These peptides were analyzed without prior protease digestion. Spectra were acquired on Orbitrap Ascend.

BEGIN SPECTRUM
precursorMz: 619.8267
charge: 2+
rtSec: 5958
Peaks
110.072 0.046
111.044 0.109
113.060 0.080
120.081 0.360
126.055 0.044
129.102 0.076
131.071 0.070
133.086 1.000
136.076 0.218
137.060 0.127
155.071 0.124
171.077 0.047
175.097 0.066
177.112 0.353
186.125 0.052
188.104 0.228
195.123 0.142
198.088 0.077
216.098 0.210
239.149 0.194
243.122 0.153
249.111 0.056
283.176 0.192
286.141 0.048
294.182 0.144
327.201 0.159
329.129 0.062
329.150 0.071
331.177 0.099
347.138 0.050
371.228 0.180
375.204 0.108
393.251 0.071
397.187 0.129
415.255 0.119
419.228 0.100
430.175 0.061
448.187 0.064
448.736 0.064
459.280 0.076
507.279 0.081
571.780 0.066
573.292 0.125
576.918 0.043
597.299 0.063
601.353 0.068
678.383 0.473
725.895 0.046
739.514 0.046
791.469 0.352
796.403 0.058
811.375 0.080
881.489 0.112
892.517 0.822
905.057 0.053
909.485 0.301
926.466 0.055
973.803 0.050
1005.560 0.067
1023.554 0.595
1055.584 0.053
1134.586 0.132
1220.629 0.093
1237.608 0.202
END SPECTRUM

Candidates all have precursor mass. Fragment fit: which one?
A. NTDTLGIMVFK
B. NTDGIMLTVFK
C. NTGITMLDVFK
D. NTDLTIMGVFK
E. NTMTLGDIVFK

Answer: E (NTMTLGDIVFK). Matched ions (b and y): 4 for A, 4 for B, 4 for C, 4 for D and 9 for E.

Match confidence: firm
Assignments: 120.081 = immonium F | 129.102 = y1-H2O | 188.104 = a2 | 198.088 = b2-H2O | 216.098 = b2 | 286.141 = internal LGD | 294.182 = y2 | 329.129 = b3-H2O | 347.138 = b3 | 393.251 = y3 | 430.175 = b4-H2O | 448.187 = b4 | 678.383 = y6 | 791.469 = y7 | 892.517 = y8 | 1023.554 = y9